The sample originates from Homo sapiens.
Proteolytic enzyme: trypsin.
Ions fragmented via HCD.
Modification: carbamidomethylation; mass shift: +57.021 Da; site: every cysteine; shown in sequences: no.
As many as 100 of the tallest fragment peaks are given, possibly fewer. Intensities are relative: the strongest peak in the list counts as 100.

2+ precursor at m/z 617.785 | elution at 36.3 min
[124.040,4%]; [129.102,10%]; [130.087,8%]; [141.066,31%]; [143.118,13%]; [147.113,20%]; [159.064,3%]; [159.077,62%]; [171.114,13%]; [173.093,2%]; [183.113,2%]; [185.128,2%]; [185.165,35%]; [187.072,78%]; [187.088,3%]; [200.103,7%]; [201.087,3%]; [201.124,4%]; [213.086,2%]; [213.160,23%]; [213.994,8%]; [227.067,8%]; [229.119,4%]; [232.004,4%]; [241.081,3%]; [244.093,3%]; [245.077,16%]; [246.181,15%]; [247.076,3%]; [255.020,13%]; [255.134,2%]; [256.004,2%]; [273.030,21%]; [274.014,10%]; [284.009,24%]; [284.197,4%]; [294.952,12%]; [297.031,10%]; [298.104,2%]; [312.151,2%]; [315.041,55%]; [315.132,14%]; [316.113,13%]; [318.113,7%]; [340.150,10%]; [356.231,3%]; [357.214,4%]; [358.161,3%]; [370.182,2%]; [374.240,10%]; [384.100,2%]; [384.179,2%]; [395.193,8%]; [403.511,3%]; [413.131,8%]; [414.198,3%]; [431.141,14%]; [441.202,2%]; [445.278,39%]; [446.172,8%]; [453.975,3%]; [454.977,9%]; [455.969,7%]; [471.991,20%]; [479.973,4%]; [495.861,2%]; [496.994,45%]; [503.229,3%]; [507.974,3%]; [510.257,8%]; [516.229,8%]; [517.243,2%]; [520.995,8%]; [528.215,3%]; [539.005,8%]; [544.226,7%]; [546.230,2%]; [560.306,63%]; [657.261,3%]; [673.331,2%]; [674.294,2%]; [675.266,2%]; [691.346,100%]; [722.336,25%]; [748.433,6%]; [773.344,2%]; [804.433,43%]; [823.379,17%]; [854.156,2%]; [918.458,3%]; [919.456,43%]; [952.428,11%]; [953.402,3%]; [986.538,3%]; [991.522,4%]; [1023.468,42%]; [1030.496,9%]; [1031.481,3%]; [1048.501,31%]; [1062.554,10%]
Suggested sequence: GEEN(deam)LMDAQVK
ID confidence: confident
Modifications: deamidation on N4 | Calculated monoisotopic mass: 1233.5547 Da | Share of listed intensity explained: 54% | Protein match: T-complex protein 1 subunit theta (CCT8, P50990) | Protein positions: 271-281 | Protein's organism: Homo sapiens
Marked peaks:
129.102 y1-H2O
130.087 y1-NH3
147.113 y1
159.077 a2
187.072 b2
200.103 int. AQ
201.124 int. N(deam)L-CO
227.067 int. EN(deam)-H2O
229.119 int. N(deam)L
245.077 int. EN(deam)
246.181 y2
247.076 int. MD
298.104 b3-H2O
315.132 int. DAQ
316.113 b3
318.113 int. MDA
340.150 int. EN(deam)L-H2O
356.231 y3-H2O
357.214 y3-NH3
358.161 int. EN(deam)L
374.240 y3
413.131 b4-H2O
414.198 int. DAQV
431.141 b4
445.278 y4
446.172 int. MDAQ
516.229 a5
544.226 b5
560.306 y5
657.261 b6-H2O
673.331 y6-H2O
675.266 b6
691.346 y6
804.433 y7
919.456 y8
1030.496 y9-H2O
1031.481 y9-NH3
1048.501 y9